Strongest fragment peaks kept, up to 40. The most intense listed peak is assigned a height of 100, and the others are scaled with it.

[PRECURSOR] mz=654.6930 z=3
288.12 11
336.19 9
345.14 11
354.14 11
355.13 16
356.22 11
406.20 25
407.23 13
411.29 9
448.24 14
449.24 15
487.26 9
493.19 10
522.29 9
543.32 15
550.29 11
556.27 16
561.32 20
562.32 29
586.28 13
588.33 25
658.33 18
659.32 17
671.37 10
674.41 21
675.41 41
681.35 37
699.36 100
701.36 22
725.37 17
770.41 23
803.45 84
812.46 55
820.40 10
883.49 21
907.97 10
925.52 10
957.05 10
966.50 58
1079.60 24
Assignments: y4 448.24; y5 561.32; y6 674.41; y7 803.45; y8 966.50; y9 1079.60; b7 699.36; b8 812.46; b9 883.49; y5-H2O 543.32; b7-H2O 681.35; a7 671.37; internal TEG 288.12; internal EIL 356.22; internal LYE 406.20
Possible identities:
#1 ILTEGGQLALYEILEATK - 0.90
Theoretical neutral mass: 1961.0721 Da
Mass error: -7.6 ppm
Share of listed intensity explained: 57%
Bond coverage: 8 of 17
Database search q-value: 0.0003
Stretches of unproven order: I1-Q7, E15-K18

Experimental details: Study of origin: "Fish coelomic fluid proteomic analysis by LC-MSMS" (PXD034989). Enzyme used for proteolysis: trypsin. Spectra were acquired on timsTOF Pro.